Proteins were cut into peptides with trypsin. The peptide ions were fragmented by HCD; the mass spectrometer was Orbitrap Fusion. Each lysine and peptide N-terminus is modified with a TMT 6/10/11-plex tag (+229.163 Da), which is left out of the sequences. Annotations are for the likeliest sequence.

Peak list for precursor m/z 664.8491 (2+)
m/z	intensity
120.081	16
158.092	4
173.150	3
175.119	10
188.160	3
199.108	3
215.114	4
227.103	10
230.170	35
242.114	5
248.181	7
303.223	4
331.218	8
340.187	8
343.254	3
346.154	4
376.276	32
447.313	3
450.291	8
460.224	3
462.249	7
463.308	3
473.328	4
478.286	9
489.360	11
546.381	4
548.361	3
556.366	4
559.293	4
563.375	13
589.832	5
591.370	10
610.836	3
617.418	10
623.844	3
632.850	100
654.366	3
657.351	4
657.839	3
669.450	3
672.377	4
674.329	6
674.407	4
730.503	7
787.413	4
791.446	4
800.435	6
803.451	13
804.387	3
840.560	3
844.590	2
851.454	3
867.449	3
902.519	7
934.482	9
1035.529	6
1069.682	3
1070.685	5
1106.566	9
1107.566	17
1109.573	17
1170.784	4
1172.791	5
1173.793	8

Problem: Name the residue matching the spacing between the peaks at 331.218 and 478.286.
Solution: The gap comes to 147.068. The residue that fits is phenylalanine (F), residue mass 147.068.

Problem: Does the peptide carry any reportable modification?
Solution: Yes, it carries oxidation on M4.

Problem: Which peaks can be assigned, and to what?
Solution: y1 at 175.119 | y4 at 462.249 | b1 at 331.218 | b2 at 478.286 | b3 at 591.370 | b5 at 867.449 | y1-NH3 at 158.092 | y2-NH3 at 215.114 | y3-NH3 at 346.154 | y6-CH4SO at 674.329 | y7-CH4SO at 787.413 | y8-CH4SO at 934.482 | b4-CH4SO at 674.407 | b5-CH4SO at 803.451 | b6-CH4SO at 902.519 | a1 at 303.223 | a2 at 450.291 | a3 at 563.375 | parent-CH4SO(2+) at 632.850 | F immonium at 120.081 | whole tag at 230.170

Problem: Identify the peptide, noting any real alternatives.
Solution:
1. TFIM(ox)EVMGR | confident, 99%